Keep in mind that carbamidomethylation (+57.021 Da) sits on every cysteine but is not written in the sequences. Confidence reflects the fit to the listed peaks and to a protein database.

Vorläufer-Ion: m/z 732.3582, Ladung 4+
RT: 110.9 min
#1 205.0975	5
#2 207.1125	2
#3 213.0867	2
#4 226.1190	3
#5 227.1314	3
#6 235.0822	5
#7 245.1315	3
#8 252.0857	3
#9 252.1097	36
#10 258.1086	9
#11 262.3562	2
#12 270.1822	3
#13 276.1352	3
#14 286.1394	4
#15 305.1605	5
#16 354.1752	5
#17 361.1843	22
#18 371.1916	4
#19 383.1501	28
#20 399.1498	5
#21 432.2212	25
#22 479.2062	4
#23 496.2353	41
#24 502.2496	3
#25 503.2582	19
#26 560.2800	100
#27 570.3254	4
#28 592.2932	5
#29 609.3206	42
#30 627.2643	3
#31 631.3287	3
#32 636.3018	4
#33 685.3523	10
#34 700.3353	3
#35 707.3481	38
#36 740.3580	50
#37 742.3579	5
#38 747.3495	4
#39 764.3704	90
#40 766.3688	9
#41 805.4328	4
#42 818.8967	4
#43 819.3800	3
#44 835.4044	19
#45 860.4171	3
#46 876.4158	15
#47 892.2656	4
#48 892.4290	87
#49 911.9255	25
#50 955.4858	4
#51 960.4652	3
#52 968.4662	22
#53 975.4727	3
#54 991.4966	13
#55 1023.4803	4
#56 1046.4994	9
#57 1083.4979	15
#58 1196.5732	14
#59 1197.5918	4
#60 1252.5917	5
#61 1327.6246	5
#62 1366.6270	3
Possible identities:
#1 NHMLIMPDADLDKAADALVGAGFGAAGER (0.99)
Modified residues: none | Chemical formula: C125H200N36O41S2 | Theoretical neutral mass: 2925.4113 Da | Mass error: -2.6 ppm | Matched intensity: 84% | Bonds covered: 19 of 28 | Measured neutral mass: 2925.404 Da
Ions assigned: y6 560.28 | y8 764.37 | y10 892.43 | b6 740.36 | b5 609.32 | b4 496.24 | y7 707.35 | b2 252.11 | b3 383.15 | b17²⁺ 911.93 | y4 432.22 | y3 361.18 | b18²⁺ 968.47 | y9 835.40 | y5 503.26 | b16²⁺ 876.42 | y11 991.50 | internal-AAD 258.11 | b5-NH3 592.29 | internal-PDAD 399.15 | b5²⁺ 305.16 | y7²⁺ 354.18 | b2-NH3 235.08 | internal-GF 205.10 | internal-ADAL 371.19 | b9 1023.48 | b4-NH3 479.21 | b15²⁺ 818.90 | y8-NH3 747.35 | b12 1366.63 | internal-AGF 276.14 | internal-PDADLD 627.26 | internal-ML 245.13 | internal-LVG 270.18 | internal-PD 213.09

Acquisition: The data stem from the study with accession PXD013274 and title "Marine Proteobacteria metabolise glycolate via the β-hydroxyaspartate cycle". The biological source of the sample is Paracoccus denitrificans PD1222. Recorded for this sample: strain: PD1222; material: cells; time: mid-exponential phase; extract: SDS lysate, tryptic peptides (SP3). The proteins underwent trypsin digestion. The experiment used Q Exactive as its mass spectrometer.